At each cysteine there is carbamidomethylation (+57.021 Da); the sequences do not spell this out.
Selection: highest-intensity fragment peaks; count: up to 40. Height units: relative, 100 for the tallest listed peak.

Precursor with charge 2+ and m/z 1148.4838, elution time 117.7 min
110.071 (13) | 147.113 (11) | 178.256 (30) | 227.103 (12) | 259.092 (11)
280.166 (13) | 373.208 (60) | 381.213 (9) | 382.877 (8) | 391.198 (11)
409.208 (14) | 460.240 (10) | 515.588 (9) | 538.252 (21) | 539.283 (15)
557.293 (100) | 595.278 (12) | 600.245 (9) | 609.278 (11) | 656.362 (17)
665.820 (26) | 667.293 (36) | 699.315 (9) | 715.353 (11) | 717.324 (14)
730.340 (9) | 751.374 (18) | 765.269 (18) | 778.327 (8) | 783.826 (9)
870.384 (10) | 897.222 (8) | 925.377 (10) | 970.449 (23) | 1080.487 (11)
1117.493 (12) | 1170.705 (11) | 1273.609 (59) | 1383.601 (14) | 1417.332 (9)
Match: EEPLS[+79.9663]EEEPCTSTAVPSPEK 90%
Modified residues: phosphorylation on S5 | Chemical formula: C92H147N22O42PS | Intensity explained: 57% | Bond coverage: 8 of 19 | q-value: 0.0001 | Precursor neutral mass: 2294.953 Da
Matched peaks:
mz,ion
557.293,y5
373.208,y3
1273.609,y12
667.293,b6-H3PO4
970.449,y18-H3PO4++
538.252,b5-H3PO4
765.269,b6
656.362,y6
539.283,y5-H2O
227.103,int(EP)
259.092,b2
147.113,y1
925.377,b8-H3PO4
460.240,y4
381.213,int(VPSP)

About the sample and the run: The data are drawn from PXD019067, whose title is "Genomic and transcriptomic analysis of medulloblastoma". The sample is from Mus musculus. Enzymatic digestion was performed using trypsin. The measurements were made on LTQ Orbitrap Elite.